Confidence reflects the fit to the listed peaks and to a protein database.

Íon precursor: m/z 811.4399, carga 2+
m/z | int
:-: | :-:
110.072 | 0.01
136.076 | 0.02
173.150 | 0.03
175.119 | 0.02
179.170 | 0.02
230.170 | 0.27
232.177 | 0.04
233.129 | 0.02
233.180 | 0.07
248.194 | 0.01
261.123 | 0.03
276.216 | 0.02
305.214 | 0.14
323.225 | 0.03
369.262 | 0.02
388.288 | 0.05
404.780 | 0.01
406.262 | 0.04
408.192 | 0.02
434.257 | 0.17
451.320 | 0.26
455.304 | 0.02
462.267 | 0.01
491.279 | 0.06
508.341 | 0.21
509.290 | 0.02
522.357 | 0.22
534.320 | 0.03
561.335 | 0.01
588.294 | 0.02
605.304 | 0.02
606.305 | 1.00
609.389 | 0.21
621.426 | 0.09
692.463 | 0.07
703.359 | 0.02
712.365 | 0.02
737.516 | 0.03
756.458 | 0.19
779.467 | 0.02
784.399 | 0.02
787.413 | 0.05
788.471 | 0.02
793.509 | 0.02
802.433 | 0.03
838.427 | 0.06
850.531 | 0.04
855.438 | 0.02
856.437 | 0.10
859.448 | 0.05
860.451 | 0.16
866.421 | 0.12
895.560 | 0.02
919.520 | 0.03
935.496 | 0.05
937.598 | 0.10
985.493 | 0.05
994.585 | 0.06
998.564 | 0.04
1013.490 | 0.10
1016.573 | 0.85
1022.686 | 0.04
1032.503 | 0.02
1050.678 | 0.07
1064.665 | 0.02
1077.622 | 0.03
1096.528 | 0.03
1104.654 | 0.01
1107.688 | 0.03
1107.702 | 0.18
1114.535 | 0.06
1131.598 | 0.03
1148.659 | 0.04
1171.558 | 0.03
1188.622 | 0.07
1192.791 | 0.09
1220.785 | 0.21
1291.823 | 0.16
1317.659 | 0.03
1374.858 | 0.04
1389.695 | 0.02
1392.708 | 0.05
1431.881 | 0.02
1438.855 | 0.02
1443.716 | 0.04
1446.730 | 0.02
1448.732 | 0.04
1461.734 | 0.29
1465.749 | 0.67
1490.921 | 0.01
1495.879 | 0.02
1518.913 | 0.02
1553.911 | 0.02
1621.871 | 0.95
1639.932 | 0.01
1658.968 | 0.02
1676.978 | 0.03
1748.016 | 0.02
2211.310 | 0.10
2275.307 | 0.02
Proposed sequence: (tmtpro)-EGDPYFTGK(tmtpro) 0.99
Formula: C62[13C]14H114N12[15N]4O22
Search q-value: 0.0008
From protein: Titin (TTN, A0A9F5I8Y1)
Taxon: Python bivittatus
Ion assignments: Y immonium = 136.076, tag ion = 305.214, a1 = 406.262, int(PYF) = 408.192, b1 = 434.257, y1 = 451.320, b2 = 491.279, y2 = 508.341, b3-H2O = 588.294, b3 = 606.305, y3 = 609.389, b4 = 703.359, y4 = 756.458, prec-H2O 2+ = 802.433, a5 = 838.427, b5 = 866.421, y5 = 919.520, a6 = 985.493, y6-H2O = 998.564, b6 = 1013.490, y6 = 1016.573, b7-H2O = 1096.528, b7 = 1114.535, y7 = 1131.598, b8 = 1171.558, y8 = 1188.622, prec = 1621.871

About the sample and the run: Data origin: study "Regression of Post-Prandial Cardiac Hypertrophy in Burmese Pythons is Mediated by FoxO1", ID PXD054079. The biological source of the sample is Python bivittatus. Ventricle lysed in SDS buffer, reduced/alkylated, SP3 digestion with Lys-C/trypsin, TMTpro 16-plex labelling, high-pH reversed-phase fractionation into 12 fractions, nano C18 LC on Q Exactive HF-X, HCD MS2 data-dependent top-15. Sample conditions: material: heart ventricle tissue; mixed: pooled feeding timepoints (TMT multiplex). The proteins underwent trypsin digestion. What were the spectra measured on? Q Exactive HF-X. These are deconvoluted peaks, so an ion of higher charge, the precursor included, can appear at its 1+ m/z.